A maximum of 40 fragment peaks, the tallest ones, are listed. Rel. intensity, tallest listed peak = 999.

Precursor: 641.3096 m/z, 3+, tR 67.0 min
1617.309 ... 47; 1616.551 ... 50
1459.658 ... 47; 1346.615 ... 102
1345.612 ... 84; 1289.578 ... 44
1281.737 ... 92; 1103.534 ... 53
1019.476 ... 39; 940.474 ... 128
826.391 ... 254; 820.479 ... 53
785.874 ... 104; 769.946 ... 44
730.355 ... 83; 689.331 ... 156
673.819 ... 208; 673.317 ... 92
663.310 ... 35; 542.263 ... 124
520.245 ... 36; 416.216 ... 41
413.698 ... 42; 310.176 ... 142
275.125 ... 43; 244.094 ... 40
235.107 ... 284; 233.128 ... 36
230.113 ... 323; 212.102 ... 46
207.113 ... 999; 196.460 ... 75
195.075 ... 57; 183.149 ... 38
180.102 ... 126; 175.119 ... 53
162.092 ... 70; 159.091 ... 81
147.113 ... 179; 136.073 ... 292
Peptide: SFTQLGGEYLHFTMYK
Chance of being right: 90%
Competing matches: none found
Mass error: -0.5 ppm; Share of listed intensity explained: 65%; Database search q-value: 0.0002; Taxon: Sordaria macrospora; Precursor neutral mass: 1920.907 Da
Peak labels:
1617.309 ... 47 (unknown); 1616.551 ... 50 (unknown)
1459.658 ... 47 (unknown); 1346.615 ... 102 (y11 isotope)
1345.612 ... 84 (y11); 1289.578 ... 44 (unknown)
1281.737 ... 92 (unknown); 1103.534 ... 53 (unknown)
1019.476 ... 39 (unknown); 940.474 ... 128 (unknown)
826.391 ... 254 (y6); 820.479 ... 53 (unknown)
785.874 ... 104 (unknown); 769.946 ... 44 (unknown)
730.355 ... 83 (unknown); 689.331 ... 156 (y5)
673.819 ... 208 (unknown); 673.317 ... 92 (y11^2)
663.310 ... 35 (unknown); 542.263 ... 124 (y4)
520.245 ... 36 (unknown); 416.216 ... 41 (unknown)
413.698 ... 42 (y6^2); 310.176 ... 142 (y2)
275.125 ... 43 (unknown); 244.094 ... 40 (int. GGE)
235.107 ... 284 (b2); 233.128 ... 36 (unknown)
230.113 ... 323 (int. TQ); 212.102 ... 46 (int. TQ-H2O)
207.113 ... 999 (a2); 196.460 ... 75 (unknown)
195.075 ... 57 (unknown); 183.149 ... 38 (unknown)
180.102 ... 126 (unknown); 175.119 ... 53 (unknown)
162.092 ... 70 (unknown); 159.091 ... 81 (unknown)
147.113 ... 179 (y1); 136.073 ... 292 (imm(Y))

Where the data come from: Taxon: Sordaria macrospora. Experimental condition: strain: R19027 (wild type); genotype: wild type; genome: PRJNA391581; material: mycelium; time: 7 days; medium: BMM liquid medium; method: trypsin digestion, pH 8. The peptides come from proteins digested with trypsin.